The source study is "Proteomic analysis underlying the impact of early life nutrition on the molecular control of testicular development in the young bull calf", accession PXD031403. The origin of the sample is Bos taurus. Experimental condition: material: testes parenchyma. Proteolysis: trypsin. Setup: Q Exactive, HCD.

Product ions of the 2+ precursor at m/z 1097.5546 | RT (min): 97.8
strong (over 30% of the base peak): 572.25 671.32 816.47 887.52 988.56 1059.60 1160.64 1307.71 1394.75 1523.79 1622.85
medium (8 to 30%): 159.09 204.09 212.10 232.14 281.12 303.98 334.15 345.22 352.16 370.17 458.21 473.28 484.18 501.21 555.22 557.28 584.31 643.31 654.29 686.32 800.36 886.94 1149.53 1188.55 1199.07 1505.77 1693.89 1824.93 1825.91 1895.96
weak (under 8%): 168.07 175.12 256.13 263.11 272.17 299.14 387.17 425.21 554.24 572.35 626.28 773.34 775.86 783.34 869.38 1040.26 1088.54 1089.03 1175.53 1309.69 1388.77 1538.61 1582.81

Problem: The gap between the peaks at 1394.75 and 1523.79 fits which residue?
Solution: Peak-to-peak difference 129.04; matches glutamate (E), residue mass 129.04.

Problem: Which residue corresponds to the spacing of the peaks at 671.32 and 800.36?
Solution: Peak-to-peak difference 129.04; matches glutamate (E), residue mass 129.04.

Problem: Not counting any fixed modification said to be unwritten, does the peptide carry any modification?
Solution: The answer is no.

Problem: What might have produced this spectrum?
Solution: NPSAMAVESFTATAPFVQIGR
Certainty: 99%

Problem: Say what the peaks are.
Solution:
- 175.12: y1
- 232.14: y2
- 345.22: y3
- 473.28: y4
- 572.35: y5
- 816.47: y7
- 988.56: y9
- 1059.60: y10
- 1160.64: y11
- 1307.71: y12
- 1394.75: y13
- 1523.79: y14
- 1622.85: y15
- 1693.89: y16
- 1824.93: y17
- 1895.96: y18
- 212.10: b2
- 299.14: b3
- 370.17: b4
- 501.21: b5
- 572.25: b6
- 671.32: b7
- 800.36: b8
- 1505.77: y14-H2O
- 281.12: b3-H2O
- 352.16: b4-H2O
- 484.18: b5-NH3
- 554.24: b6-H2O
- 555.22: b6-NH3
- 654.29: b7-NH3
- 783.34: b8-NH3
- 869.38: b9-H2O
- 1188.55: b12-H2O
- 1088.54: precursor-H2O^2
- 1089.03: precursor-NH3^2
- 256.13: int(PSA)
- 387.17: int(PSAM)
- 458.21: int(PSAMA)
- 557.28: int(PSAMAV)

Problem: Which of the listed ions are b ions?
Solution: b2, b3, b4, b5, b6, b7 and b8.

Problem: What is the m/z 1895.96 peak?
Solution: The peak at m/z 1895.96 is the ion y18, which here means the last 18 residues (AMAVESFTATAPFVQIGR), charge 1+.

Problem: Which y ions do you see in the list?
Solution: y1, y2, y3, y4, y5, y7, y9, y10, y11, y12, y13, y14, y15, y16, y17 and y18.